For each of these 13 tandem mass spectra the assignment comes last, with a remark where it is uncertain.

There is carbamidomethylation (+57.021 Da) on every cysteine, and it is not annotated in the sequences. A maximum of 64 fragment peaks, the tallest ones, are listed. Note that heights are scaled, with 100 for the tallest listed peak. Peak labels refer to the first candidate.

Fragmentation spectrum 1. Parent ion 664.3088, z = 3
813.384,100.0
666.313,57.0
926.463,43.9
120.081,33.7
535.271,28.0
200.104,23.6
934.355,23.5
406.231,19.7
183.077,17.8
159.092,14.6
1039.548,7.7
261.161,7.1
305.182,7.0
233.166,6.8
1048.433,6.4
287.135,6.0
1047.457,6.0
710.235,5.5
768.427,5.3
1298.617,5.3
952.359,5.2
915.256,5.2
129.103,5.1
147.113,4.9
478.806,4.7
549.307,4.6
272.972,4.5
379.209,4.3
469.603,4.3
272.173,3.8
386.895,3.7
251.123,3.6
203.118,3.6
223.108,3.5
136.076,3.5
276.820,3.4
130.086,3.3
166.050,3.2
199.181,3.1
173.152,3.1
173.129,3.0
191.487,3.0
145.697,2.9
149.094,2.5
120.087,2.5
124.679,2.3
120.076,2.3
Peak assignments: 147.113 [y1 +K] | 305.182 [y3 +SA] | 406.231 [y4 +T] | 535.271 [y5 +E] | 666.313 [y6 +M] | 813.384 [y7 +F] | 926.463 [y8 +L] | 1039.548 [y9 +L] | 200.104 [b2 +AQ] | 287.135 [b3 +S] | 952.359 [b9] | 129.103 [y1-H2O] | 130.086 [y1-NH3] | 183.077 [b2-NH3] | 934.355 [b9-H2O] | 1048.433 [b10-NH3] | 233.166 [int. LF-CO] | 261.161 [int. LF] | 120.081 [imm(F)] | 136.076 [imm(Y)]
Plausible peptides:
#1 AQSYADDNSLLFMETSAK: 99%
Theoretical neutral mass: 1989.8990 Da
Source protein: Ras-related protein Rab-5A (RAB5A, P20339)
Order not fixed by the main ion series: A1-Q2, Y4-S9, S16-A17

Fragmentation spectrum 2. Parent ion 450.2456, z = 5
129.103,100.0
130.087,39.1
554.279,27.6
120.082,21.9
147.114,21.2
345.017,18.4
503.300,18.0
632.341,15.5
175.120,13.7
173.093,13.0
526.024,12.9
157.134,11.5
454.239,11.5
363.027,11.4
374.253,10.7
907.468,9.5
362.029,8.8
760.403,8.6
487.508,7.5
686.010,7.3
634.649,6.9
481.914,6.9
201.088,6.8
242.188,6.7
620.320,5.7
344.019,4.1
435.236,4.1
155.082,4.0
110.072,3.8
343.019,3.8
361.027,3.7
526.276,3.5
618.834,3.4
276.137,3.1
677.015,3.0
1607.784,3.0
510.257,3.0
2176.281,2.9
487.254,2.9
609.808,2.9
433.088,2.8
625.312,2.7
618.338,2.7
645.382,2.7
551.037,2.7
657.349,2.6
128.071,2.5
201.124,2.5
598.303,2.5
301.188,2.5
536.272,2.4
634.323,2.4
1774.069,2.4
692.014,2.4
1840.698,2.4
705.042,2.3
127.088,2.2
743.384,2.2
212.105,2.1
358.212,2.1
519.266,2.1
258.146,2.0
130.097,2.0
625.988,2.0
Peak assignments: 175.120 [y1 +R] | 374.253 [y3 +AK] | 503.300 [y4 +E] | 632.341 [y5 +E] | 760.403 [y6 +Q] | 907.468 [y7 +F] | 454.239 [y7 2+] | 554.279 [y9 2+ +AE] | 609.808 [y10-NH3 2+] | 120.082 [imm(F)]
Plausible peptides:
#1 KN[Deamidated]KEIERLKAEFQEEAKR: 75%
#2 KNKEIERLKAEFQEEAKR via the M+1 peak: 10%
Either deamidation, or the instrument picked a heavier isotope.
Source protein: Desmoplakin (DSP, P15924)

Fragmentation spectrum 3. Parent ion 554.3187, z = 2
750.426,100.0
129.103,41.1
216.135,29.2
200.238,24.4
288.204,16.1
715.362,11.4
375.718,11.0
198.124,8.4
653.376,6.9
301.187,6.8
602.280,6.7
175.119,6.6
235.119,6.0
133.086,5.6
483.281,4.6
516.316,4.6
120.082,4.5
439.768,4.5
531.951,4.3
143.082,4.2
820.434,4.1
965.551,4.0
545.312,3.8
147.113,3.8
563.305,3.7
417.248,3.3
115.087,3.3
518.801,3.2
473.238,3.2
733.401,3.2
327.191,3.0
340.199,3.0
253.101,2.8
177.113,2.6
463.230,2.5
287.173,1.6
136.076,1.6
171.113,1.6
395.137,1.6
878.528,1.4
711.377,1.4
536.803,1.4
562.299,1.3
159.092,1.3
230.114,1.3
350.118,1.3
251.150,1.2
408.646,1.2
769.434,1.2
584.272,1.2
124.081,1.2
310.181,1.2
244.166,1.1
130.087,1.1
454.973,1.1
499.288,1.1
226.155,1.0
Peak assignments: 175.119 [y1 +R] | 288.204 [y2 +I] | 417.248 [y3 +E] | 516.316 [y4 +V] | 653.376 [y5 +H] | 327.191 [y5 2+] | 750.426 [y6 +P] | 375.718 [y6 2+] | 878.528 [y7 +K] | 439.768 [y7 2+] | 965.551 [y8 +S] | 483.281 [y8 2+] | 518.801 [y9 2+ +A] | 143.082 [b2 +AA] | 230.114 [b3 +S] | 820.434 [b8] | 499.288 [y4-NH3] | 733.401 [y6-NH3] | 340.199 [b4-H2O] | 115.087 [a2] | 545.312 [p-H2O 2+] | 198.124 [int. SK-H2O] | 216.135 [int. SK] | 226.155 [int. KP] | 235.119 [int. PH] | 287.173 [int. ASK] | 463.230 [int. PHVE]
Plausible peptides:
#1 AASKPHVEIR: 99%
Theoretical neutral mass: 1106.6196 Da
Source protein: Cellular retinoic acid-binding protein 1 (CRABP1, P29762)
Order not fixed by the main ion series: none

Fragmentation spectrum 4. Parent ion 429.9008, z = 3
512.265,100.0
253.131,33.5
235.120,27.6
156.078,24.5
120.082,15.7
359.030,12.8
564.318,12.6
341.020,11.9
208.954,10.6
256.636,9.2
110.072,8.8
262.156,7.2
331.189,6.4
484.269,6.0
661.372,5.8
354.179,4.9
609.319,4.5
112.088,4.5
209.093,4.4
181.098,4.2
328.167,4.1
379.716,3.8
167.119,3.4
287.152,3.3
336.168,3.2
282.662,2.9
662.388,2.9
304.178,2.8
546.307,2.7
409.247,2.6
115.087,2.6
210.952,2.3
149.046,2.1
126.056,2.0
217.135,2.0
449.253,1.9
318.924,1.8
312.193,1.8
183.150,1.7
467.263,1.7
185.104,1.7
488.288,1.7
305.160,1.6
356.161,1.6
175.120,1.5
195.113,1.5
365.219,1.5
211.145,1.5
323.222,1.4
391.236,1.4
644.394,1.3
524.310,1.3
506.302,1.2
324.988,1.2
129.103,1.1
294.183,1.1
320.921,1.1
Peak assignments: 156.078 [y1 +H] | 253.131 [y2 +P] | 354.179 [y3 +T] | 467.263 [y4 +I] | 564.318 [y5 +P] | 282.662 [y5 2+] | 661.372 [y6 +P] | 331.189 [y6 2+] | 379.716 [y7 2+ +P] | 235.120 [y2-H2O] | 336.168 [y3-H2O] | 449.253 [y4-H2O] | 546.307 [y5-H2O] | 209.093 [b2-H2O] | 356.161 [b3-H2O] | 512.265 [b4-H2O] | 256.636 [b4-H2O 2+] | 609.319 [b5-H2O] | 305.160 [b5-H2O 2+] | 167.119 [int. PP-CO] | 183.150 [int. PI-CO] | 195.113 [int. PP] | 211.145 [int. PI] | 294.183 [int. PIT-H2O] | 304.178 [int. FR] | 312.193 [int. PIT] | 409.247 [int. PPIT] | 506.302 [int. PPPIT] | 110.072 [imm(H)] | 112.088 [imm(R-NH3)] | 120.082 [imm(F)]
Plausible peptides:
#1 EPFRPPPITPH: 99%
Theoretical neutral mass: 1286.6772 Da
Source protein: Growth/differentiation factor 5 (GDF5, P43026)
Order not fixed by the main ion series: E1-R4

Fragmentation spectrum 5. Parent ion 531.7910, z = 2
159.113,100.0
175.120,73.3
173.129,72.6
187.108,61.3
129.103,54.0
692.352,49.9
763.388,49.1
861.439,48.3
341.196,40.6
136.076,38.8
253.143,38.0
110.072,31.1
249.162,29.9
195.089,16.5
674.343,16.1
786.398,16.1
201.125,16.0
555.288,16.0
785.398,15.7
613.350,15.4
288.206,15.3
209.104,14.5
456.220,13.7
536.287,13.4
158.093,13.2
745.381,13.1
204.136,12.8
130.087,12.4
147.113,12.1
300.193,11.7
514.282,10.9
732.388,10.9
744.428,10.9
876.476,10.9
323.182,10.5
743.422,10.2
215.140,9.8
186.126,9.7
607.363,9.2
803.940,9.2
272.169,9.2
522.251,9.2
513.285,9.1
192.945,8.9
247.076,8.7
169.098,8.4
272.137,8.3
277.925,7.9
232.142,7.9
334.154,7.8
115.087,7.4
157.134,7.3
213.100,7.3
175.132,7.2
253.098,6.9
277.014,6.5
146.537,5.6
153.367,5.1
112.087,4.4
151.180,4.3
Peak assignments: 147.113 [y1 +K] | 204.136 [y2 +G] | 341.196 [y3 +H] | 456.220 [y4 +D] | 555.288 [y5 +V] | 692.352 [y6 +H] | 763.388 [y7 +A] | 201.125 [b2 +SI] | 300.193 [b3 +V] | 607.363 [b6 +AHV] | 129.103 [y1-H2O] | 130.087 [y1-NH3] | 186.126 [y2-H2O] | 187.108 [y2-NH3] | 323.182 [y3-H2O] | 674.343 [y6-H2O] | 745.381 [y7-H2O] | 173.129 [a2] | 110.072 [imm(H)]
Plausible peptides:
#1 SIVAHVDHGK: 99%
Theoretical neutral mass: 1061.5618 Da
Source protein: Translation factor GUF1, mitochondrial (GUF1, Q8N442)
Order not fixed by the main ion series: S1-I2

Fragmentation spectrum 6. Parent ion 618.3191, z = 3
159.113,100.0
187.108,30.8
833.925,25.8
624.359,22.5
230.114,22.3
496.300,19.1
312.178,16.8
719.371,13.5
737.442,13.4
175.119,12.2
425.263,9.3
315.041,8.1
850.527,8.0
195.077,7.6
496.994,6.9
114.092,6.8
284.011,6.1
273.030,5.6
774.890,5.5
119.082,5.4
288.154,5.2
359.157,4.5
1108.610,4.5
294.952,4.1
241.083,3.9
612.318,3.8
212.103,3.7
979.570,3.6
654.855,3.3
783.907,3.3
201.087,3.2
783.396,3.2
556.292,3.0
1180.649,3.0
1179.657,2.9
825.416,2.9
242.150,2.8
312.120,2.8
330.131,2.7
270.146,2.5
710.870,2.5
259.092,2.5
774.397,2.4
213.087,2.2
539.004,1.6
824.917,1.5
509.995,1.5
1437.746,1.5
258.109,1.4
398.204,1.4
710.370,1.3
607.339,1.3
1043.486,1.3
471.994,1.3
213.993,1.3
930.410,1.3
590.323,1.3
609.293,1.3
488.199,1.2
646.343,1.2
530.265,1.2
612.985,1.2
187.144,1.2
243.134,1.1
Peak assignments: 175.119 [y1 +R] | 312.178 [y2 +H] | 425.263 [y3 +L] | 496.300 [y4 +A] | 624.359 [y5 +Q] | 737.442 [y6 +L] | 850.527 [y7 +L] | 979.570 [y8 +E] | 1108.610 [y9 +E] | 1179.657 [y10 +A] | 590.323 [y10 2+] | 654.855 [y11 2+ +E] | 1437.746 [y12 +E] | 719.371 [y12 2+] | 783.396 [y13 2+ +Q] | 833.925 [y14 2+ +T] | 187.108 [b2 +SV] | 288.154 [b3 +T] | 646.343 [y11-NH3 2+] | 710.370 [y12-H2O 2+] | 774.397 [y13-H2O 2+] | 774.890 [y13-NH3 2+] | 824.917 [y14-H2O 2+] | 825.416 [y14-NH3 2+] | 270.146 [b3-H2O] | 398.204 [b4-H2O] | 159.113 [a2] | 612.318 [p-H2O 3+] | 201.087 [int. EA] | 212.103 [int. TQ-H2O] | 230.114 [int. TQ] | 241.083 [int. EE-H2O] | 242.150 [int. LQ] | 243.134 [int. EL] | 258.109 [int. QE] | 259.092 [int. EE] | 312.120 [int. EEA-H2O] | 330.131 [int. EEA] | 359.157 [int. TQE] | 488.199 [int. TQEE]
Plausible peptides:
#1 SVTQEEAEELLQALHR: 99%
Theoretical neutral mass: 1851.9327 Da
Source protein: COMM domain-containing protein 9 (COMMD9, Q9P000)
Order not fixed by the main ion series: S1-V2

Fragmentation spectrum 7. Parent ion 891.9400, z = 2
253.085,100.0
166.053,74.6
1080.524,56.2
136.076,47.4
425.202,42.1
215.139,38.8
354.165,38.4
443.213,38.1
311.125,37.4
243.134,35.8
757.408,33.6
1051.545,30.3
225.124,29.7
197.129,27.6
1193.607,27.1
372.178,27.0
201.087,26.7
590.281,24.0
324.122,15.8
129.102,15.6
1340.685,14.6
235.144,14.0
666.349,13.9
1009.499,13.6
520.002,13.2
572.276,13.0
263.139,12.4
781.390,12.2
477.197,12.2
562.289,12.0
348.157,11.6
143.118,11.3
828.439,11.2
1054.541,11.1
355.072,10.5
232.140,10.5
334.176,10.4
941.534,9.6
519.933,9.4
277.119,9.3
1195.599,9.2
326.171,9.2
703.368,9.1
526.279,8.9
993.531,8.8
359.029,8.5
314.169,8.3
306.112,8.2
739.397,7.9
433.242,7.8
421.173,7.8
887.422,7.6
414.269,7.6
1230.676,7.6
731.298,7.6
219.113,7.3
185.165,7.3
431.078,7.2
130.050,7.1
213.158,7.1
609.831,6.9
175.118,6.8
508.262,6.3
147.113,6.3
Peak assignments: 166.053 [y1 +M[Oxidation]] | 253.085 [y2 +S] | 324.122 [y3 +A] | 666.349 [y6 +KTL] | 1009.499 [y9 +DLD] | 1080.524 [y10 +A] | 1193.607 [y11 +I] | 1340.685 [y12 +F] | 243.134 [b2 +EL] | 372.178 [b3 +E] | 443.213 [b4 +A] | 590.281 [b5 +F] | 703.368 [b6 +I] | 306.112 [y3-H2O] | 225.124 [b2-H2O] | 354.165 [b3-H2O] | 425.202 [b4-H2O] | 572.276 [b5-H2O] | 215.139 [a2] | 562.289 [a5] | 201.087 [int. EA] | 219.113 [int. AF] | 314.169 [int. LEA] | 348.157 [int. EAF] | 414.269 [int. KTLA]
Plausible peptides:
#1 ELEAFIADLDKTLASM[Oxidation]: 99%
Theoretical neutral mass: 1781.8757 Da
Source protein: Regulator of cell cycle RGCC (RGCC, Q9H4X1)
Order not fixed by the main ion series: E1-L2, D8-D10, K11-L13

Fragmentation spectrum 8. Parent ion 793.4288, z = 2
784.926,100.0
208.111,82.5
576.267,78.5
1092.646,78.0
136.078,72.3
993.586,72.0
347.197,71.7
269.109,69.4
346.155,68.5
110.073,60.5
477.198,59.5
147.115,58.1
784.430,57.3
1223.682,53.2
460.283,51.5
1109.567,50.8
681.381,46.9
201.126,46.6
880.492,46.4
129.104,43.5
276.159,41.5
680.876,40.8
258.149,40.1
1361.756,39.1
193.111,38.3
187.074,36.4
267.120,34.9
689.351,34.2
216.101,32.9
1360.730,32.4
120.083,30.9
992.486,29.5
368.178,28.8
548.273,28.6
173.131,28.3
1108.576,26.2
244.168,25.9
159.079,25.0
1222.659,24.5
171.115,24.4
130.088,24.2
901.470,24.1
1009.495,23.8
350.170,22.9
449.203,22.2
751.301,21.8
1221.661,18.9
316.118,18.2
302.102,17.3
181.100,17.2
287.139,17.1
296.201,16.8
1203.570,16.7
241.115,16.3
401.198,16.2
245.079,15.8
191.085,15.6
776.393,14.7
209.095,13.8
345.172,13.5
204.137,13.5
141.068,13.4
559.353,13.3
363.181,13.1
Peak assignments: 147.115 [y1 +K] | 276.159 [y2 +E] | 347.197 [y3 +A] | 460.283 [y4 +L] | 559.353 [y5 +V] | 880.492 [y8 +SSF] | 1092.646 [y10 +VL] | 1223.682 [y11 +M] | 680.876 [y12 2+ +H] | 363.181 [b3 +QPH] | 129.104 [y1-H2O] | 130.088 [y1-NH3] | 258.149 [y2-H2O] | 208.111 [b2-H2O] | 209.095 [b2-NH3] | 345.172 [b3-H2O] | 346.155 [b3-NH3] | 477.198 [b4-NH3] | 576.267 [b5-NH3] | 689.351 [b6-NH3] | 776.393 [b7-NH3] | 1108.576 [b10-H2O] | 1109.567 [b10-NH3] | 1221.661 [b11-H2O] | 784.430 [p-H2O 2+] | 784.926 [p-NH3 2+] | 173.131 [int. LS-CO] | 201.126 [int. LS] | 241.115 [int. HM-CO] | 269.109 [int. HM] | 368.178 [int. HMV] | 110.073 [imm(H)] | 120.083 [imm(F)] | 681.381 [y12 2+ isotope] | 1222.659 [b11-H2O isotope]
Plausible peptides:
#1 QPHMVLSSFVLAEK: 99%
Theoretical neutral mass: 1584.8334 Da
Source protein: Fatty acid synthase (FASN, P49327)
Order not fixed by the main ion series: Q1-P2, V5-L6, S7-F9

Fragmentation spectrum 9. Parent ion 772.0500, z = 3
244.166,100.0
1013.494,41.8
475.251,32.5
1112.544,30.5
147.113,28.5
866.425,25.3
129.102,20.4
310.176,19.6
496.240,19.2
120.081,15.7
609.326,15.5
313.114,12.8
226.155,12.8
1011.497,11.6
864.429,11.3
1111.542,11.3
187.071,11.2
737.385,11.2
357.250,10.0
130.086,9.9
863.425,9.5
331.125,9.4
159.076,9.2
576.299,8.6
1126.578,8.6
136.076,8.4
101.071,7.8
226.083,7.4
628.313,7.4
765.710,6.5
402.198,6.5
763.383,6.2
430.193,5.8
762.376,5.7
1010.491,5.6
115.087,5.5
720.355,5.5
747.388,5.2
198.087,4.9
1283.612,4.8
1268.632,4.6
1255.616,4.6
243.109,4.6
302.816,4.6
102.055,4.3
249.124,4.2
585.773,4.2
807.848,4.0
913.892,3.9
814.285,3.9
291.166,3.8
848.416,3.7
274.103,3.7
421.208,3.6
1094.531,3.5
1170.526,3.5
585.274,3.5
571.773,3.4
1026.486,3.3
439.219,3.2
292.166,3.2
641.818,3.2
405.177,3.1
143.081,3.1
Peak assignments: 147.113 [y1 +K] | 291.166 [y3 +SG] | 475.251 [y5 +PS] | 576.299 [y6 +T] | 762.376 [y7 +W] | 863.425 [y8 +T] | 1010.491 [y9 +F] | 1111.542 [y10 +T] | 129.102 [y1-H2O] | 130.086 [y1-NH3] | 628.313 [b6-H2O] | 274.103 [int. DAS] | 331.125 [int. DASG] | 421.208 [int. ATFT] | 120.081 [imm(F)]
Plausible peptides:
#1 CTLTGLRDASGATFTWTPSSGK: 90%
Theoretical neutral mass: 2313.1059 Da
Order not fixed by the main ion series: C1-A12, P18-S19, S20-G21

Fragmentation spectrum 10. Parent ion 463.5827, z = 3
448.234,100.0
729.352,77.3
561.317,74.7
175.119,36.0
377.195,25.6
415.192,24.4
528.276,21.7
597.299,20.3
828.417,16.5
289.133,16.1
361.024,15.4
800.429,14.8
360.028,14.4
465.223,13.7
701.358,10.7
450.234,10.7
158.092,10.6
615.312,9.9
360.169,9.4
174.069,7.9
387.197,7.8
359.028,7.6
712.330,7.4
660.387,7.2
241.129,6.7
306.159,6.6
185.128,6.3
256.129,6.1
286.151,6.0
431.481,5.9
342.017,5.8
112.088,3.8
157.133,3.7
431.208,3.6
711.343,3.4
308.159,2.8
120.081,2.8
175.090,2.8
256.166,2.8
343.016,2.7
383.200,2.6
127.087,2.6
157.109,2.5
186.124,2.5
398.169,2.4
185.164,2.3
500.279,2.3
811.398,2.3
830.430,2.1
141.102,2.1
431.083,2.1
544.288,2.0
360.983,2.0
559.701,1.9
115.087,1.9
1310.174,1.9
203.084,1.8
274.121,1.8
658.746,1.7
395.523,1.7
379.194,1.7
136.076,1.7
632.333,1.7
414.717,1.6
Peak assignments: 175.119 [y1 +R] | 306.159 [y2 +M] | 377.195 [y3 +A] | 448.234 [y4 +A] | 561.317 [y5 +L] | 660.387 [y6 +V] | 286.151 [b2 +RE] | 415.192 [b3 +E] | 528.276 [b4 +L] | 615.312 [b5 +S] | 308.159 [b5 2+] | 729.352 [b6 +N] | 828.417 [b7 +V] | 414.717 [b7 2+] | 157.109 [y1-H2O] | 158.092 [y1-NH3] | 289.133 [y2-NH3] | 360.169 [y3-NH3] | 431.208 [y4-NH3] | 544.288 [y5-NH3] | 398.169 [b3-NH3] | 256.129 [b4-NH3 2+] | 597.299 [b5-H2O] | 711.343 [b6-H2O] | 712.330 [b6-NH3] | 811.398 [b7-NH3] | 387.197 [a3] | 500.279 [a4] | 701.358 [a6] | 800.429 [a7] | 157.133 [int. LA-CO] | 175.090 [int. AM-CO] | 185.128 [int. LA] | 203.084 [int. AM] | 256.166 [int. LAA] | 274.121 [int. AAM] | 112.088 [imm(R-NH3)]
Plausible peptides:
#1 REELSNVLAAMR: 90%
Theoretical neutral mass: 1387.7242 Da
Order not fixed by the main ion series: R1-E2

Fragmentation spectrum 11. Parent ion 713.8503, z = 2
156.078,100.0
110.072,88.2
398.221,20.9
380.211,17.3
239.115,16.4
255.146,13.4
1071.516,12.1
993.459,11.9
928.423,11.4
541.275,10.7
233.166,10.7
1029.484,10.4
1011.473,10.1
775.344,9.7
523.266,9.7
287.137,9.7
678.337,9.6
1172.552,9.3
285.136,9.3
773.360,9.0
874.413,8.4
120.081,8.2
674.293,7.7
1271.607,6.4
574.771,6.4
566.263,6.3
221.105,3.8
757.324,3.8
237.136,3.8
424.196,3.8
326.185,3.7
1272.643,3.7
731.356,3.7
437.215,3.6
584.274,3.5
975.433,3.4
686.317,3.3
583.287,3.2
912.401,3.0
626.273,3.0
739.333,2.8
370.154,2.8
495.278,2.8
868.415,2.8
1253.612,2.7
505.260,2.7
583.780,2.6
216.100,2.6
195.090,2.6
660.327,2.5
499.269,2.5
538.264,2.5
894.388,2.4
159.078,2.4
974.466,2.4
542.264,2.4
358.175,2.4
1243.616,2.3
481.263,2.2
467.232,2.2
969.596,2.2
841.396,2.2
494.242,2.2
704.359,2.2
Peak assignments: 156.078 [y1 +H] | 255.146 [y2 +V] | 326.185 [y3 +A] | 541.275 [y5 +SQ] | 678.337 [y6 +H] | 841.396 [y7 +Y] | 928.423 [y8 +S] | 1029.484 [y9 +T] | 583.780 [y10 2+ +H] | 398.221 [b3 +LFH] | 499.269 [b4 +T] | 1172.552 [b10] | 1271.607 [b11 +V] | 237.136 [y2-H2O] | 437.215 [y4-NH3] | 523.266 [y5-H2O] | 660.327 [y6-H2O] | 1011.473 [y9-H2O] | 574.771 [y10-H2O 2+] | 380.211 [b3-H2O] | 481.263 [b4-H2O] | 731.356 [b6-H2O] | 868.415 [b7-H2O] | 542.264 [b9-H2O 2+] | 1253.612 [b11-H2O] | 233.166 [a2] | 216.100 [int. SQ] | 221.105 [int. HT-H2O] | 239.115 [int. HT] | 285.136 [int. FH] | 287.137 [int. SQA] | 424.196 [int. HSQA] | 110.072 [imm(H)] | 120.081 [imm(F)]
Plausible peptides:
#1 LFHTSYHSQAVH: 99%
Theoretical neutral mass: 1425.6789 Da
Source protein: GPI-anchor transamidase component PIGT (PIGT, Q969N2)
Order not fixed by the main ion series: L1-F2, S8-Q9

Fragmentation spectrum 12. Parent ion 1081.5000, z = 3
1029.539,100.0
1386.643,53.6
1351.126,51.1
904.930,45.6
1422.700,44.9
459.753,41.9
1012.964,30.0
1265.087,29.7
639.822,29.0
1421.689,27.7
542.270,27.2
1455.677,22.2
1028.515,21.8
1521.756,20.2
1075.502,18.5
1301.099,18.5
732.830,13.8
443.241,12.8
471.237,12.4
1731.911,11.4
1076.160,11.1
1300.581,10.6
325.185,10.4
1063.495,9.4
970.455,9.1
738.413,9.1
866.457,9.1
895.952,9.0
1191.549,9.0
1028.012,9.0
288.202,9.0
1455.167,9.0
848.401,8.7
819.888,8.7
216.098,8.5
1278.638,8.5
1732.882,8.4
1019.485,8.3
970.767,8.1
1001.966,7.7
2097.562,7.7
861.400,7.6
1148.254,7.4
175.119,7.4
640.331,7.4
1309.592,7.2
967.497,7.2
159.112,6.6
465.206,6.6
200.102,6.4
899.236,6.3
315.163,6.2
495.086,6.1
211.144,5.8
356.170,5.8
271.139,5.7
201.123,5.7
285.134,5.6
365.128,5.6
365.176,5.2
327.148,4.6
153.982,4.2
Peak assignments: 175.119 [y1 +R] | 288.202 [y2 +L] | 1278.638 [y10] | 639.822 [y10 2+] | 904.930 [y15 2+] | 1012.964 [y17 2+ +TD] | 1191.549 [y20 2+ +ELD] | 1265.087 [y21 2+ +F] | 1300.581 [y22 2+ +A] | 1351.126 [y23 2+ +T] | 1386.643 [y24 2+ +A] | 1455.167 [y25 2+ +H] | 471.237 [b4] | 542.270 [b5 +A] | 159.112 [a2] | 443.241 [a4] | 1075.502 [p-H2O 3+] | 356.170 [int. FHA] | 1455.677 [y25 2+ isotope]
Plausible peptides:
#1 SVFHATAFELDTDGNPFDQDIYGREELR: 90%
Theoretical neutral mass: 3241.4952 Da
Source protein: Serpin H1 (SERPINH1, P50454)
Order not fixed by the main ion series: S1-F3, E9-D11, T12-D13, G14-D18, Q19-E26
Another precursor seems to contribute: SAGVNPLVGSTLGTSEQIWDK [z=2] - 216.098 [b3] | 315.163 [b4] | 738.413 [b8] | 1421.689 [y13]

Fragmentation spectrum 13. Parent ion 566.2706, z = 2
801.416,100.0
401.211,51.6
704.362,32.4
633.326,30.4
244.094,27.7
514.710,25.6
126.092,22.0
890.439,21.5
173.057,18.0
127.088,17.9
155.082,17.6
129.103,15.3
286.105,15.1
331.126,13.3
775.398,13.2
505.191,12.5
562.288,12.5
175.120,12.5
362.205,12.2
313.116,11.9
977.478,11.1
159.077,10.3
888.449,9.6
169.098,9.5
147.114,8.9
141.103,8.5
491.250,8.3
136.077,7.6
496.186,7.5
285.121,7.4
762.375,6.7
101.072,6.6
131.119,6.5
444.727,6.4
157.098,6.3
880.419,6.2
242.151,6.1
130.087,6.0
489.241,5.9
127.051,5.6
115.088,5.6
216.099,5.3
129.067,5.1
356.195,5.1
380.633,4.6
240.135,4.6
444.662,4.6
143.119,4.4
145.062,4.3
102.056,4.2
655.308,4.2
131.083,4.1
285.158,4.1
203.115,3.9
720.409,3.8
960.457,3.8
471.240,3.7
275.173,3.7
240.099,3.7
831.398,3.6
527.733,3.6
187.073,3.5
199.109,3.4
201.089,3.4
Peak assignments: 147.114 [y1 +K] | 275.173 [y3 +GA] | 362.205 [y4 +S] | 491.250 [y5 +E] | 562.288 [y6 +A] | 633.326 [y7 +A] | 704.362 [y8 +A] | 801.416 [y9 +P] | 401.211 [y9 2+] | 888.449 [y10 +S] | 444.727 [y10 2+] | 173.057 [b2 +GD] | 244.094 [b3 +A] | 331.126 [b4 +S] | 129.103 [y1-H2O] | 130.087 [y1-NH3] | 471.240 [y11-H2O 2+] | 313.116 [b4-H2O] | 145.062 [a2] | 216.099 [a3] | 101.072 [int. GA-CO] | 129.067 [int. GA] | 131.083 [int. AS-CO] | 141.103 [int. PA-CO] | 159.077 [int. AS] | 169.098 [int. PA] | 187.073 [int. DA] | 201.089 [int. AE] | 240.135 [int. PAA] | 102.056 [imm(E)]
Plausible peptides:
#1 GDASPAAAESGAK: 99%
Theoretical neutral mass: 1130.5204 Da
Source protein: Myristoylated alanine-rich C-kinase substrate (MARCKS, P29966)
Order not fixed by the main ion series: G1-D2, G11-A12

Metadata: Source species: Homo sapiens. Fragmentation by HCD.